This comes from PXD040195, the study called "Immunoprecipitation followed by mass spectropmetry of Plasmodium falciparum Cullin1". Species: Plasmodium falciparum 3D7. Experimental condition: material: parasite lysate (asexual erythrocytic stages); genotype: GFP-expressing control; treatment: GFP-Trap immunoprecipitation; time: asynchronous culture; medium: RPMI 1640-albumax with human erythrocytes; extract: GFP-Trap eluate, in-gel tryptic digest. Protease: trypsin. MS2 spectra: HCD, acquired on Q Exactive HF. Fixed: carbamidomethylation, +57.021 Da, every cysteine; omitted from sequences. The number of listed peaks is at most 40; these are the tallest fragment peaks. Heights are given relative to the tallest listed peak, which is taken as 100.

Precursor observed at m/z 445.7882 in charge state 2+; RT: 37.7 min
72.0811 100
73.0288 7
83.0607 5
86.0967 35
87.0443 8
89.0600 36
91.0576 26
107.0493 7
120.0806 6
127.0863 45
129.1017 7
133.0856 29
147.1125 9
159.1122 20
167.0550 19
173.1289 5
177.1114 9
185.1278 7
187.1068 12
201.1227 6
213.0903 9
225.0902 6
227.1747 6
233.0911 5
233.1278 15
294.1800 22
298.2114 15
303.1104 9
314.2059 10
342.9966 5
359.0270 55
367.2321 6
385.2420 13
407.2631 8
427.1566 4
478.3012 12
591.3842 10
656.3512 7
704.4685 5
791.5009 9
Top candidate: VSLLALFK
Conf.: confident
Next best: none
PTMs: none
Molecular formula: C44H75N9O10
Theoretical neutral mass: 889.5637 Da
Precursor error: -2.1 ppm
Bonds covered: 7 of 7
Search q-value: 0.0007
Protein match: 40S ribosomal protein S23, putative (PF3D7_0306900, O97248)
Residues whose order the peaks leave open: none
Marked peaks:
72.0811 100 immonium V
73.0288 7 unknown
83.0607 5 unknown
86.0967 35 immonium L/I
87.0443 8 unknown
89.0600 36 unknown
91.0576 26 unknown
107.0493 7 unknown
120.0806 6 immonium F
127.0863 45 unknown
129.1017 7 y1-H2O
133.0856 29 unknown
147.1125 9 y1
159.1122 20 a2
167.0550 19 unknown
173.1289 5 unknown
177.1114 9 unknown
185.1278 7 unknown
187.1068 12 b2
201.1227 6 unknown
213.0903 9 unknown
225.0902 6 unknown
227.1747 6 unknown
233.0911 5 unknown
233.1278 15 unknown
294.1800 22 y2
298.2114 15 internal-LLA
303.1104 9 unknown
314.2059 10 internal-SLL
342.9966 5 unknown
359.0270 55 unknown
367.2321 6 unknown
385.2420 13 internal-SLLA
407.2631 8 y3
427.1566 4 unknown
478.3012 12 y4
591.3842 10 y5
656.3512 7 unknown
704.4685 5 y6
791.5009 9 y7